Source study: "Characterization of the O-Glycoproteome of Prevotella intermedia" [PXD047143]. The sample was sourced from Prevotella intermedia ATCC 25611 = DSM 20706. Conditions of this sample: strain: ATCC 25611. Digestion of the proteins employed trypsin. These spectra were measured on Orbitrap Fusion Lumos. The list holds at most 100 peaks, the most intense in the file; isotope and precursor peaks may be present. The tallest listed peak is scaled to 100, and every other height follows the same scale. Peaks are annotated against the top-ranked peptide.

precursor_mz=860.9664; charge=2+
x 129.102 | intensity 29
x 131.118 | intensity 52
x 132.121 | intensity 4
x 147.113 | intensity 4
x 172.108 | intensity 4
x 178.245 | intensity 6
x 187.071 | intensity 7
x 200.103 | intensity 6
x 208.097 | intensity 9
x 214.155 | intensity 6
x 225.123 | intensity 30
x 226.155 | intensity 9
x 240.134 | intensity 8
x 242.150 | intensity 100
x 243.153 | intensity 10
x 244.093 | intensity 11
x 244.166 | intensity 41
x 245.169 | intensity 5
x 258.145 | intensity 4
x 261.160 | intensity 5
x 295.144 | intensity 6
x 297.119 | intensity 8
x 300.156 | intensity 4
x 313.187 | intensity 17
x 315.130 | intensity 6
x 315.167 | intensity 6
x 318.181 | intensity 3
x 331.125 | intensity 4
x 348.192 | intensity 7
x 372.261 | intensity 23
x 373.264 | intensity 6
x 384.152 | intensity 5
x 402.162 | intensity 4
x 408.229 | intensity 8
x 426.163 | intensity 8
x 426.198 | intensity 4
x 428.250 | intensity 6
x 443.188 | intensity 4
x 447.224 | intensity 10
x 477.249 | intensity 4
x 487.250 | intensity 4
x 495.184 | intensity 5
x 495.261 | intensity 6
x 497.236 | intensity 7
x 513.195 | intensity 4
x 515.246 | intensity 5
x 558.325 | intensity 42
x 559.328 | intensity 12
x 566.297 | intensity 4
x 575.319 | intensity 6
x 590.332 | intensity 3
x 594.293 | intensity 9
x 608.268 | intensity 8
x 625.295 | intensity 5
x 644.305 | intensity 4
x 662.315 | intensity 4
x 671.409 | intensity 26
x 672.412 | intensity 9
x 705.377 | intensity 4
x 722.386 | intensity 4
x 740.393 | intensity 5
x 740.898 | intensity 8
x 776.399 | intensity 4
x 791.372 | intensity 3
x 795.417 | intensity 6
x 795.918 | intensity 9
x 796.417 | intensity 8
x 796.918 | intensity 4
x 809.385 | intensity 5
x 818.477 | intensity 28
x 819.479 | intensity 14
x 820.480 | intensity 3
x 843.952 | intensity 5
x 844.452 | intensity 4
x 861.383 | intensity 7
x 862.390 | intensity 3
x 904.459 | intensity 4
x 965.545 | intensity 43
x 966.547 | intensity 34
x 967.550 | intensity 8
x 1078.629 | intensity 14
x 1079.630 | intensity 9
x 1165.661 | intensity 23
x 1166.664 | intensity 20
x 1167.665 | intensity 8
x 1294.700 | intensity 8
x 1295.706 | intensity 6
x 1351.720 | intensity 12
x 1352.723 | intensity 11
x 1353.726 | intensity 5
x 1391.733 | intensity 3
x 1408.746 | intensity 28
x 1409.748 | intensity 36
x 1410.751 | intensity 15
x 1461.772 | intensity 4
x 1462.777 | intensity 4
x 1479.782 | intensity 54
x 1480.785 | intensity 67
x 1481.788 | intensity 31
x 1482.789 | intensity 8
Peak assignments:
y1-H2O+ 129.102
y1+ 147.113
internal QA-CO 172.108
internal GE 187.071
internal QA 200.103
a2+ 214.155
b2-NH3+ 225.123
y2-H2O+ 226.155
internal EK-H2O 240.134
b2+ 242.150
b2+ iso1 243.153
internal GGE 244.093
y2+ 244.166
y2+ iso1 245.169
internal EK 258.145
internal IF 261.160
internal FF 295.144
internal LGE 300.156
b3+ 313.187
internal AGGE 315.130
internal GEK 315.167
internal FLG 318.181
internal GGES 331.125
internal SIF 348.192
y3+ 372.261
y3+ iso1 373.264
internal IFF 408.229
internal LGEK 428.250
internal FLGE 447.224
internal SIFF 495.261
y5+ 558.325
y5+ iso1 559.328
b7-H2O+ 625.295
y6+ 671.409
y6+ iso1 672.412
y14++ 740.393
y14++ iso1 740.898
y15-H2O++ 795.417
y15-NH3++ 795.918
y15-NH3++ iso1 796.417
y15-NH3++ iso2 796.918
y7+ 818.477
y7+ iso1 819.479
y7+ iso2 820.480
y8+ 965.545
y8+ iso1 966.547
y8+ iso2 967.550
y9+ 1078.629
y9+ iso1 1079.630
y10+ 1165.661
y10+ iso1 1166.664
y10+ iso2 1167.665
y11+ 1294.700
y11+ iso1 1295.706
y12+ 1351.720
y12+ iso1 1352.723
y12+ iso2 1353.726
y13+ 1408.746
y13+ iso1 1409.748
y13+ iso2 1410.751
y14-H2O+ 1461.772
y14-H2O+ iso1 1462.777
y14+ 1479.782
y14+ iso1 1480.785
y14+ iso2 1481.788
y14+ iso3 1482.789
Peptide call: LQAGGESIFFLGEKPK
Match confidence: confident, 99%
Modifications: none
Formula: C80H125N19O23
Monoisotopic mass: 1719.9196 Da
Matched intensity: 82%
Bonds covered: 13 of 15
Observed mass: 1719.918 Da
Residues the ladder does not order: L1-Q2, G12-E13